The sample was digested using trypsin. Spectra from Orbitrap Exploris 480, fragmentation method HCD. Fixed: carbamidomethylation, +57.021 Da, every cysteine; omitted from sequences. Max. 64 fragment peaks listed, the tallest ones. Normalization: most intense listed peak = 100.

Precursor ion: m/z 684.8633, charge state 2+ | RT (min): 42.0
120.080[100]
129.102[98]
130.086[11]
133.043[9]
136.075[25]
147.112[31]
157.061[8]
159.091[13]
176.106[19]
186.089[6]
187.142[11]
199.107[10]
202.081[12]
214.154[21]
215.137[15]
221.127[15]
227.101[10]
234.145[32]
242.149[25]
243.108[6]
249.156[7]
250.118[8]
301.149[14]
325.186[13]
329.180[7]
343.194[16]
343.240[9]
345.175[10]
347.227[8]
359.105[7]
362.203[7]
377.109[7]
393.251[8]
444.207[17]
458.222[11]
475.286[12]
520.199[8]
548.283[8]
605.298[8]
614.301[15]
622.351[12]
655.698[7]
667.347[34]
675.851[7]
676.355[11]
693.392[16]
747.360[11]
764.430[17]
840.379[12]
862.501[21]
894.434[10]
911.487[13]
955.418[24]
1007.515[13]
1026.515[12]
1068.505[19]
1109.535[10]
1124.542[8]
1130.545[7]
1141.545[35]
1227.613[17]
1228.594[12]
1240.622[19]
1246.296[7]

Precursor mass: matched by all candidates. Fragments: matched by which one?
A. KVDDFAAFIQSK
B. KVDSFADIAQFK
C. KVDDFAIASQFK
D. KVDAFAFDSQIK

Answer: A (KVDDFAAFIQSK). Matches among the b and y ions: 17 for A, 5 for B, 10 for C and 8 for D.

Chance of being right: 0.99
Ions assigned:
y1	147.11
y2	234.15
y3	362.20
y4	475.29
y5	622.35
y6	693.39
y7	764.43
y8	911.49
y9	1026.52
y10	1141.55
y11	1240.62
b3	343.19
b4	458.22
b5	605.30
b7	747.36
b8	894.43
b9	1007.52
y1-H2O	129.10
y1-NH3	130.09
y3-NH3	345.18
y10-NH3	1124.54
b3-H2O	325.19
precursor-H2O++	675.85
precursor-NH3++	676.36
internal-IQ-CO	214.15
internal-IQ	242.15
internal-IQS	329.18
imm F	120.08